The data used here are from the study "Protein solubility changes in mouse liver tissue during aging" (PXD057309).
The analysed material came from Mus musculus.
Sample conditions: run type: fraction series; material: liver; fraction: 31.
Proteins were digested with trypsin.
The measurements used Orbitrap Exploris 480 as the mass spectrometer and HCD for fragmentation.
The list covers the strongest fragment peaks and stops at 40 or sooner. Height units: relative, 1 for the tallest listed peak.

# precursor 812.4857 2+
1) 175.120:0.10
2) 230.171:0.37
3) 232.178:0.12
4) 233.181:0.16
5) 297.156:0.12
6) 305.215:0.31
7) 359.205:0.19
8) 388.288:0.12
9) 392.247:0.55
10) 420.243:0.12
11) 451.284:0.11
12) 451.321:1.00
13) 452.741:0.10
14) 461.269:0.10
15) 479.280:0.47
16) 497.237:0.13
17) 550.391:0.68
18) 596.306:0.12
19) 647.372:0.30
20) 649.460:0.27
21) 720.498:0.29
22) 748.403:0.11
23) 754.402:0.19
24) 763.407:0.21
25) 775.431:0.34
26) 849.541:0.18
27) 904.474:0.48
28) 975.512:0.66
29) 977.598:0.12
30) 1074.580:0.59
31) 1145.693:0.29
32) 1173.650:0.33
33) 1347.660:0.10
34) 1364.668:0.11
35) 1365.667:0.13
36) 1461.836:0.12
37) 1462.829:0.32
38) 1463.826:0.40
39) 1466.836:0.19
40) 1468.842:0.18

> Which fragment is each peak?
451.321 y1
550.391 y2
649.460 y3
720.498 y4
849.541 y5
977.598 y6
1145.693 y8
392.247 b1
479.280 b2
647.372 b4
775.431 b5
904.474 b6
975.512 b7
1074.580 b8
1173.650 b9
461.269 b2-H2O
451.284 a2
297.156 int PAQ
497.237 int PAQEA
596.306 int PAQEAV
305.215 cleaved tag

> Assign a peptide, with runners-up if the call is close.
[TMTpro]-SSPAQEAVVK[TMTpro]
How sure: confident